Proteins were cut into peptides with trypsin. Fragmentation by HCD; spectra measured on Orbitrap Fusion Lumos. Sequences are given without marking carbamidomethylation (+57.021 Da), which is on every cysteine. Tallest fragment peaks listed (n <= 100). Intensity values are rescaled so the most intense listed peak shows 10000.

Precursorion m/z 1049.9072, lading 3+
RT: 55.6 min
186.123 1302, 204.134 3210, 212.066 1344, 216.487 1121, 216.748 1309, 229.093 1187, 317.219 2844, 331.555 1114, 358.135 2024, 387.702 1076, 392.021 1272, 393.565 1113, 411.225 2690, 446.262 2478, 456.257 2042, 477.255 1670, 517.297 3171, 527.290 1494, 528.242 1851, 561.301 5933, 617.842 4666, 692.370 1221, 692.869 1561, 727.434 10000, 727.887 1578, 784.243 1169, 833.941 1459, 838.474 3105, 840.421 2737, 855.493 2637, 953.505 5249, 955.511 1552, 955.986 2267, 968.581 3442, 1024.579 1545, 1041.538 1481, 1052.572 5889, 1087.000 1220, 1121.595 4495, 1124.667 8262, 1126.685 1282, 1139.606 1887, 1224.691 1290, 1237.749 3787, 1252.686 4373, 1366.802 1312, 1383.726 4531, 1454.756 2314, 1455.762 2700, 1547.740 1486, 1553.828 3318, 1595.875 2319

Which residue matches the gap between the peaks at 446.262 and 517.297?
Delta = 71.035; match: alanine (A) (residue mass 71.037).

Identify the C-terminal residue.
Lysine, K.

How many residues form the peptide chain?
Length: 30 residues.

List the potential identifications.
DAIRPDTALVSIMAVNNEIGVIQPIAEIGK (99%)

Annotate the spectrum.
204.13 (y2); 317.22 (y3); 446.26 (y4); 517.30 (y5); 727.43 (y7); 855.49 (y8); 968.58 (y9); 1124.67 (y11); 1237.75 (y12); 1366.80 (y13); 456.26 (b4); 840.42 (b8); 953.51 (b9); 477.26 (b9^2); 1052.57 (b10); 1139.61 (b11); 1252.69 (b12); 1383.73 (b13); 692.37 (b13^2); 1454.76 (b14); 727.89 (b14^2); 1553.83 (b15); 955.99 (b18^2); 186.12 (y2-H2O); 838.47 (y8-NH3); 1121.60 (b11-H2O); 561.30 (b11-H2O^2); 617.84 (b12-H2O^2); 1024.58 (a10); 1224.69 (a12); 229.09 (internal NN); 358.14 (internal NNE); 411.23 (internal PIAE); 692.87 (b13^2 isotope); 1455.76 (b14 isotope)

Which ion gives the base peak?
That peak, m/z 727.434, is y7: the last 7 residues (PIAEIGK), charge 1+.

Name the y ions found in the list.
y2, y3, y4, y5, y7, y8, y9, y11, y12 and y13.

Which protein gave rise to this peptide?
cysteine desulfurase (CTHT_0051230, G0SDB9, Chaetomium thermophilum), residues 258 to 287.